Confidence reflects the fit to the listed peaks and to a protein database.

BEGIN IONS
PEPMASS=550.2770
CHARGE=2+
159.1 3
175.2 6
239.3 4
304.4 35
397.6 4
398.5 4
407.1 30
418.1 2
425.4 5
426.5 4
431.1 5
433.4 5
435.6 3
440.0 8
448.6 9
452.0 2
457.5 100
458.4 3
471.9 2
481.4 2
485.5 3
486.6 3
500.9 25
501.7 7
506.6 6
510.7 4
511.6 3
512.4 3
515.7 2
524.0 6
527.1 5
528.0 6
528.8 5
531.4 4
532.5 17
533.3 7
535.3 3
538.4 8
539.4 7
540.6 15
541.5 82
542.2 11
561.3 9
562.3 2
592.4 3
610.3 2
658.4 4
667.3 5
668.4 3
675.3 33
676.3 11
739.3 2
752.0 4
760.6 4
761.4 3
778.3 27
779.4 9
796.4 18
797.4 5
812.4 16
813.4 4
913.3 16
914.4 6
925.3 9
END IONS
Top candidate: SVTHNKEER - 99%
Modifications: none; Mass error: -2.1 ppm; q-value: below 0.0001; Source protein: Nuclear protein MDM1 (BEMITA_LOCUS89, A0AAI8Y5X9); Residues: 257-265
Assignments:
y1 175.2
y2 304.4
y4 561.3
y5 675.3
y6 812.4
y7 913.3
y7^2+ 457.5
b6 667.3
b7 796.4
b8 925.3
y5-NH3 658.4
b7-H2O 778.3
a2 159.1
b4-H2O or y6^2+ 407.1
p-H2O^2+ 541.5
y4 M+1 562.3
y5 M+1 676.3
b7 M+1 797.4
y6 M+1 813.4
y7 M+1 914.4

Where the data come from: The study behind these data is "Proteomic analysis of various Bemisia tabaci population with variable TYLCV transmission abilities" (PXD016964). Species sampled: Bemisia tabaci. The proteins underwent trypsin digestion. The experiment used LTQ Orbitrap Velos as its mass spectrometer. Fragment masses are of low resolution, good to about 0.5 m/z.